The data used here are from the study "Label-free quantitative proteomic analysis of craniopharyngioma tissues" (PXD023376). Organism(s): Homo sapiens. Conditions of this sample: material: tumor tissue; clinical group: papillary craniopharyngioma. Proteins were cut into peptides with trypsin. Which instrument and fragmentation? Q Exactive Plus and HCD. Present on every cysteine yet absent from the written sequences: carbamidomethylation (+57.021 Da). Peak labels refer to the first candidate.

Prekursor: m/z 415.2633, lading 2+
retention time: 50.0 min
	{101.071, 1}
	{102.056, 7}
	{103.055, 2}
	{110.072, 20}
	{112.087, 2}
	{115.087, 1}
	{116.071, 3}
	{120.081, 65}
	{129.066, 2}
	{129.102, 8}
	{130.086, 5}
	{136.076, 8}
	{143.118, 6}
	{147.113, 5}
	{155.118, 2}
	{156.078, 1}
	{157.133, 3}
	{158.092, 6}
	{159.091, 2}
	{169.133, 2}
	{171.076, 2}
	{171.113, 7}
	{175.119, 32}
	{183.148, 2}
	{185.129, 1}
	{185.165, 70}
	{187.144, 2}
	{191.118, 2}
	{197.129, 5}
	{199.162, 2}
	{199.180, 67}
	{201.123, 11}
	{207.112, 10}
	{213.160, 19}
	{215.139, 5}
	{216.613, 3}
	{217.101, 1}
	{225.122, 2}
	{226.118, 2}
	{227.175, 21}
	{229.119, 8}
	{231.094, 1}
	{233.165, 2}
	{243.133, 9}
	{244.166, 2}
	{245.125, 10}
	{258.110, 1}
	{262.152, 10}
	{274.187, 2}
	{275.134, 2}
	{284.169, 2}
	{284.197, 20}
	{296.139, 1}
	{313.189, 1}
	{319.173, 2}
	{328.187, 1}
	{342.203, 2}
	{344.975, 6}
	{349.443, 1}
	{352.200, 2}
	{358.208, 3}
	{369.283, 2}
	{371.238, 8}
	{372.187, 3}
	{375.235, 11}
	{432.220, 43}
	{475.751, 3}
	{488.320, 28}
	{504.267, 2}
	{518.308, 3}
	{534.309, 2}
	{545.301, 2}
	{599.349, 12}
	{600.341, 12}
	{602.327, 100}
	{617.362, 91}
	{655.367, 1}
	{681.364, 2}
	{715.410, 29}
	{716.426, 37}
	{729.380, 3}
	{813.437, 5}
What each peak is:
y1: 175.12
y2: 262.15
y3: 375.24
y4: 488.32
y5: 617.36
y6: 716.43
b2: 213.16
b3: 342.20
y1-NH3: 158.09
y2-NH3: 245.13
y3-NH3: 358.21
y5-H2O: 599.35
y5-NH3: 600.34
a2: 185.17
Imm-E: 102.06
Imm-R-NH3: 112.09
Match: IVELISR - probable
Molecular formula: C37H68N10O11
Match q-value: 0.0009
Precursor neutral mass: 828.512 Da
Apparently also in the isolation window: EESFTIHGTHFPVR/4 at m/z 414.96, with y2 274.19, y3 371.24, y4 518.31, y5 655.37, y7 813.44